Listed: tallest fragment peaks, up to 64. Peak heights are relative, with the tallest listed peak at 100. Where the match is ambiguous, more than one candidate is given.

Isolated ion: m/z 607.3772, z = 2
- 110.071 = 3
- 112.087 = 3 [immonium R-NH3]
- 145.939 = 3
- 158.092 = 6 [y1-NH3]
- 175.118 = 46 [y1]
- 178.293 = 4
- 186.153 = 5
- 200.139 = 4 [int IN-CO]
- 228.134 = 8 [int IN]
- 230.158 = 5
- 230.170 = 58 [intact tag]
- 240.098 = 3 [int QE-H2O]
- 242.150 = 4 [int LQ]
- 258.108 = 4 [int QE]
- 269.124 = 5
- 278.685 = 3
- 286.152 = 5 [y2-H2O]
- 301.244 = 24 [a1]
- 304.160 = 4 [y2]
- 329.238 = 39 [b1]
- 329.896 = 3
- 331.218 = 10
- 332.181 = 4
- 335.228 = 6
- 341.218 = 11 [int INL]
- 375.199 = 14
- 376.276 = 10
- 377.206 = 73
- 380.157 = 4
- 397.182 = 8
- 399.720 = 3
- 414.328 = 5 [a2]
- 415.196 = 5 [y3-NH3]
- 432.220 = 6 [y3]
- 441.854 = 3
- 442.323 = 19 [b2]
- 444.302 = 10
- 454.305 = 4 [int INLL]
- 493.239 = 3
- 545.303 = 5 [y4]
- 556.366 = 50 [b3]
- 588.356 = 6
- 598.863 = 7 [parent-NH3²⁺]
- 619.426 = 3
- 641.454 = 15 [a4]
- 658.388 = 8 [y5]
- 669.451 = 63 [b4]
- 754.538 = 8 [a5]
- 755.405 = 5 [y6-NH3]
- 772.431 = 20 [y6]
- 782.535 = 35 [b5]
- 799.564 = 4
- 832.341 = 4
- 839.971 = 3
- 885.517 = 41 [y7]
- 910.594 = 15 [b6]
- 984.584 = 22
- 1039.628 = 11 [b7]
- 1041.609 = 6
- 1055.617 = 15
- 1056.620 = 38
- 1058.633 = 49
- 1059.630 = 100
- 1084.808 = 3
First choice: (+229.16)-VINLLQER
Confidence: 99%
Molecular formula: C51[13C]4H97N14[15N]O15
Intensity explained: 56%
Backbone bonds with an ion: 7 of 7
Neutral mass: 1212.740 Da
Order taken from the database: none

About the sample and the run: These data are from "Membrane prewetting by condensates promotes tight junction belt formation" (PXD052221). Sample from Canis lupus familiaris. Sample conditions: strain: MDCK-II. Proteins were subjected to digestion with trypsin. Measured on Orbitrap Fusion Lumos.